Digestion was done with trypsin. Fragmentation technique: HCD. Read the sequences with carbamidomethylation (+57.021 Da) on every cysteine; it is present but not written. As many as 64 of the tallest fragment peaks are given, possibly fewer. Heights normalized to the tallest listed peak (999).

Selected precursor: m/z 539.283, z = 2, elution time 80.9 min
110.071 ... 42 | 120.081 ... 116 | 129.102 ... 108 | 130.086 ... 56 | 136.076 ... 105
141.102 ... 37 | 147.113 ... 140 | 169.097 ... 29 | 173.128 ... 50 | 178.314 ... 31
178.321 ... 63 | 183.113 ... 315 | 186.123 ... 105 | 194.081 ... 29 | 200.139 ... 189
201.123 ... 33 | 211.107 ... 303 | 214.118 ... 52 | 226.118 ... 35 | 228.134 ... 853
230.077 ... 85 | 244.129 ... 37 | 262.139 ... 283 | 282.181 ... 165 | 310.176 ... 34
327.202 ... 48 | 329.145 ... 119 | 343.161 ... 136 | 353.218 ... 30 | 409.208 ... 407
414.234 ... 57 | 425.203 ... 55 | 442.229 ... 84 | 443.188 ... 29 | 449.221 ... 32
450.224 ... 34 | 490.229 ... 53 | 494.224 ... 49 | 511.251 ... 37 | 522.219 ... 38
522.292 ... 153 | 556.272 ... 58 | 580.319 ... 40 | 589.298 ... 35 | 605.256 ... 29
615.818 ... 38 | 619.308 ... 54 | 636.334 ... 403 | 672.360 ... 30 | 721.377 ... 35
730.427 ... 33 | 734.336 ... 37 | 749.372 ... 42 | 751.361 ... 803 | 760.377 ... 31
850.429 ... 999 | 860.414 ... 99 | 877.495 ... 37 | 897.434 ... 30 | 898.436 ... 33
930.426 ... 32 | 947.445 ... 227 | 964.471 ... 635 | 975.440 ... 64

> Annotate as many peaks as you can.
- y1 +K, 147.113
- y2 +D, 262.139
- y3 +F, 409.208
- y4 +L, 522.292
- y5 +N, 636.334
- y6 +D, 751.361
- y7 +V, 850.429
- y8 +N, 964.471
- b2 +LN, 228.134
- b3 +V, 327.202
- b4 +D, 442.229
- b5 +N, 556.272
- y1-H2O, 129.102
- y1-NH3, 130.086
- y2-H2O, 244.129
- y5-NH3, 619.308
- y6-NH3, 734.336
- y8-NH3, 947.445
- b2-NH3, 211.107
- b3-NH3, 310.176
- b4-NH3, 425.203
- a2, 200.139
- a4, 414.234
- int. NV-CO, 186.123
- int. NV, 214.118
- int. DN, 230.077
- int. NVD, 329.145
- int. DNL, 343.161
- int. NVDN, 443.188
- int. DNLF, 490.229
- Imm-F, 120.081

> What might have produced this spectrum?
LNVDNLFDK
Conf.: 99%

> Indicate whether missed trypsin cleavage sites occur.
None.